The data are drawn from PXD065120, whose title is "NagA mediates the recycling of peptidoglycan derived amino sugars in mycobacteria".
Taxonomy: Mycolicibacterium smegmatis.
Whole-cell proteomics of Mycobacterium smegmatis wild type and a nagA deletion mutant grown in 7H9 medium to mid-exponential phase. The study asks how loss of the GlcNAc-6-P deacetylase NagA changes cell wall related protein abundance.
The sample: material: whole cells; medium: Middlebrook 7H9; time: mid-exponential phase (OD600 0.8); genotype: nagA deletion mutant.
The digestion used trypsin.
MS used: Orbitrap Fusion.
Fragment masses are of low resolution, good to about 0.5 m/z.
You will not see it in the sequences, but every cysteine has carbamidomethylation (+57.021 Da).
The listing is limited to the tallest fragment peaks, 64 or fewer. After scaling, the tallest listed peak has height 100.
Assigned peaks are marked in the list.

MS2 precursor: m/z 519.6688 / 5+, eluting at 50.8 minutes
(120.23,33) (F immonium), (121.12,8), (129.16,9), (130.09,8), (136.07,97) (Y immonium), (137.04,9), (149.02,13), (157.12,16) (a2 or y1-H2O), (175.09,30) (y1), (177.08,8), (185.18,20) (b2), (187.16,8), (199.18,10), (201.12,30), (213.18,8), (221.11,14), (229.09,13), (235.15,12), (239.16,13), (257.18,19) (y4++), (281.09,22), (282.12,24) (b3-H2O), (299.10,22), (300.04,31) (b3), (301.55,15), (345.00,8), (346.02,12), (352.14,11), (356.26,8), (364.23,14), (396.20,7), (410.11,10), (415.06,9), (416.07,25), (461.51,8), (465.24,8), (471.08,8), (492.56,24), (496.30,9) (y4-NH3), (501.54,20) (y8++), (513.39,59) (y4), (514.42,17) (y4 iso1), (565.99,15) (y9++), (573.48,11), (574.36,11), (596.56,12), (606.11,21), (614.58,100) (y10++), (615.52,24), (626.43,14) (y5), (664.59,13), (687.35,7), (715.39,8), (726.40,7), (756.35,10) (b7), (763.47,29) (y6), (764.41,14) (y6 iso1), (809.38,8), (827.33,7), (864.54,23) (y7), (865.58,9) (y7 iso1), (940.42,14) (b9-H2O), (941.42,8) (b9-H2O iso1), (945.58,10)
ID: LADDHGFTTFYVPEHTHIPIKR
How sure: very strong
Modifications: none
Molecular formula: C120H176N32O33
Mass error: -0.1 ppm
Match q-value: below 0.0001
From protein: Luciferase-like domain-containing protein (MSMEG_5520, A0R3L9)
Order not shown by the fragments: L1-A2, D4-F7, T8-V12, P19-K21